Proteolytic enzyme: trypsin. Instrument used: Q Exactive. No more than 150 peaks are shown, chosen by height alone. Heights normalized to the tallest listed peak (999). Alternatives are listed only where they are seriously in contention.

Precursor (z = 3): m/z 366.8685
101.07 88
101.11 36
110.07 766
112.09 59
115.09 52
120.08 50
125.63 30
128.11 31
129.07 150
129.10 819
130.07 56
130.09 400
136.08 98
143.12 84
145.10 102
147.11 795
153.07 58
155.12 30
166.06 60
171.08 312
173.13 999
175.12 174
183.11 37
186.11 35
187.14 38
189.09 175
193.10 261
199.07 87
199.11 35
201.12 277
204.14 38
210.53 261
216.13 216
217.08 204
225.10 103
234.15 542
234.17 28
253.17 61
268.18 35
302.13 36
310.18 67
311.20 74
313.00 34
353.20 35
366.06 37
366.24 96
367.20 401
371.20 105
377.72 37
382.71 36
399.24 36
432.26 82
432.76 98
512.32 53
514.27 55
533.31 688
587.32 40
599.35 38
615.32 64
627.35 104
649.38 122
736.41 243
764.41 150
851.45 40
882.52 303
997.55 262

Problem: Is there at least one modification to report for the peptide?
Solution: No modifications to list.

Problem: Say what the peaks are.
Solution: 147.11: y_1 +K, 234.15: y_2 +S, 371.20: y_3 +H, 186.11: y_3^2+, 882.52: y_7, 997.55: y_8 +D, 217.08: b_2 +TD, 615.32: b_5 +LRE, 129.10: y_1-H2O, 130.09: y_1-NH3, 216.13: y_2-H2O, 353.20: y_3-H2O, 432.76: y_7-H2O^2+, 199.07: b_2-H2O, 189.09: a_2, 587.32: a_5, 512.32: LREI internal, 101.11: immonium K, 110.07: immonium H, 112.09: immonium R-NH3

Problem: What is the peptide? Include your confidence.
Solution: TDLREIHSK (0.99)

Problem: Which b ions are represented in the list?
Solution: b2 and b5.

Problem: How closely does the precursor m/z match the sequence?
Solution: Calculated m/z 366.8683 implies an error of +0.7 ppm.

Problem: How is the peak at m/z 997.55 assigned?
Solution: m/z 997.55 is identified as y_8, representing the last 8 residues (DLREIHSK), charge 1+.